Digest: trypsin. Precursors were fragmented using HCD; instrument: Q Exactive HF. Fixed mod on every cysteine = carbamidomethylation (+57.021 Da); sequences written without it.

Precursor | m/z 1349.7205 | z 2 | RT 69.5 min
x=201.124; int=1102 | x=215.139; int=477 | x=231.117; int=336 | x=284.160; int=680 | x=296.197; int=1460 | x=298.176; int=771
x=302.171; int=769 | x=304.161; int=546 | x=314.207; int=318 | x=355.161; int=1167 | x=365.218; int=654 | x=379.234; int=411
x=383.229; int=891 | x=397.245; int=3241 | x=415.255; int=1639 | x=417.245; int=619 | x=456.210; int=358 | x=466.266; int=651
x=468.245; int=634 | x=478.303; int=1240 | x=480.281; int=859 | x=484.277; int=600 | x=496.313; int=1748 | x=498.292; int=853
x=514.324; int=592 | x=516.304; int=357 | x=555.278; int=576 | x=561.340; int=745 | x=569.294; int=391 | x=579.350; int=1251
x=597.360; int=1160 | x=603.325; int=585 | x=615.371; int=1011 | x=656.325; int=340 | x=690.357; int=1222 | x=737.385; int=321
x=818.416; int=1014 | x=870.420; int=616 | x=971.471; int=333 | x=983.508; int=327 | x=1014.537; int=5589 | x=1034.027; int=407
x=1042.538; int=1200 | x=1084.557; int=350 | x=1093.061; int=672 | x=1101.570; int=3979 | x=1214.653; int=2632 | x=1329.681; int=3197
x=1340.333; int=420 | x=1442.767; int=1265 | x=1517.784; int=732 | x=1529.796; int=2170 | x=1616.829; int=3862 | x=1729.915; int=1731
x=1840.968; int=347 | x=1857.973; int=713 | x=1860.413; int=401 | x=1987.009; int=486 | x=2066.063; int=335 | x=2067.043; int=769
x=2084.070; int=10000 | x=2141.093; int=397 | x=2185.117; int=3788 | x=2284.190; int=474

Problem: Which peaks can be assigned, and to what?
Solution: y2 at 304.161, y3 at 417.245, y4 at 603.325, y5 at 690.357, y6 at 818.416, y8 at 1014.537, y9 at 1101.570, y10 at 1214.653, y11 at 1329.681, y12 at 1442.767, y13 at 1529.796, y14 at 1616.829, y15 at 1729.915, y16 at 1857.973, y17 at 1987.009, y18 at 2084.070, y18^2 at 1042.538, y19 at 2185.117, y19^2 at 1093.061, y20 at 2284.190, b2 at 201.124, b3 at 314.207, b4 at 415.255, b5 at 514.324, b6 at 615.371, y18-H2O at 2066.063, y18-NH3 at 2067.043, y18-NH3^2 at 1034.027, b3-H2O at 296.197, b4-H2O at 397.245, b5-H2O at 496.313, b6-H2O at 597.360, internal TI at 215.139, internal SPV at 284.160, internal VTP at 298.176, internal TVT at 302.171, internal PEQ at 355.161, internal TPEQ at 456.210, internal PEQL at 468.245, internal PEQLS at 555.278

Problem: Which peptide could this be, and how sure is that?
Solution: VTITVTPEQLSSLDLSPVQSWLER [99%]

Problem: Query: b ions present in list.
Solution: b2, b3, b4, b5 and b6.

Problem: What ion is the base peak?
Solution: m/z: 2084.070 | Ion: y18 | Description: the last 18 residues (PEQLSSLDLSPVQSWLER), charge 1+

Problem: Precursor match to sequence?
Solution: From the calculated m/z, 1349.7185, an error of +1.5 ppm follows.

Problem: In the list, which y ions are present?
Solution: y2, y3, y4, y5, y6, y8, y9, y10, y11, y12, y13, y14, y15, y16, y17, y18, y19 and y20.